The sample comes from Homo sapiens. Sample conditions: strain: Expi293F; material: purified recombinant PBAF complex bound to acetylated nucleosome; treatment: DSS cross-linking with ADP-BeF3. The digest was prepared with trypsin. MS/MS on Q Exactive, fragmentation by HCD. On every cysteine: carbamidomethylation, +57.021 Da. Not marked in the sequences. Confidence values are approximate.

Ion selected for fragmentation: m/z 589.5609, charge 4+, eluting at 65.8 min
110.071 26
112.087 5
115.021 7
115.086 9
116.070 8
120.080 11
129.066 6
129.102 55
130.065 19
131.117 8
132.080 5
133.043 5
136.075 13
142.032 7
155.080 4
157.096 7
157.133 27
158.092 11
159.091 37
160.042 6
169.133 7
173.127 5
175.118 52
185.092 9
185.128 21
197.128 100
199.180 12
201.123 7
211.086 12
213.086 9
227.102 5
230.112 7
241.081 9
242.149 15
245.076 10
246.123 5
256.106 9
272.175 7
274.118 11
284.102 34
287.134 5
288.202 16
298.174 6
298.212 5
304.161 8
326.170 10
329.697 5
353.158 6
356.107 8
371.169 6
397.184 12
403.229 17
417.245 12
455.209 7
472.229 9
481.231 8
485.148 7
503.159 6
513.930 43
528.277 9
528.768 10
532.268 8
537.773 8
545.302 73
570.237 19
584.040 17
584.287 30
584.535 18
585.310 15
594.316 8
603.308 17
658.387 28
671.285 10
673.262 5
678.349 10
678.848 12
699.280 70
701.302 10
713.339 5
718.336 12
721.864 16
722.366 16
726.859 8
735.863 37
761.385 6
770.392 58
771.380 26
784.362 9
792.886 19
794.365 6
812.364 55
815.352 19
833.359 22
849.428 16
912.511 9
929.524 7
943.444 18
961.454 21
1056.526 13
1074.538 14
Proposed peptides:
  ALLQAASKEPECTGQLIQELR, probability 0.90
Mods: only the fixed ones
Elemental formula: C100H171N29O34S
Precursor mass error: -5.0 ppm
Intensity explained: 23%
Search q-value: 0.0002
From protein: INO80 complex subunit D (INO80D, Q53TQ3)
Protein positions: 405-425
Order taken from the database: A1-L2, Q4-E9, P10-Q15
Ion assignments: y1 (175.12); y2 (288.20); y3 (417.25); y4 (545.30); y5 (658.39); y5++ (329.70); y12++ (722.37); b2 (185.13); b3 (298.21); b9 (912.51); b15++ (792.89); b16++ (849.43); y1-NH3 (158.09); y4-NH3 (528.28); a2 (157.13); precursor-NH3++++ (585.31); int AAS (230.11); int TGQ (287.13); int PECTGQ (673.26); Imm-R-NH3 (112.09); Imm-C(cam) (133.04)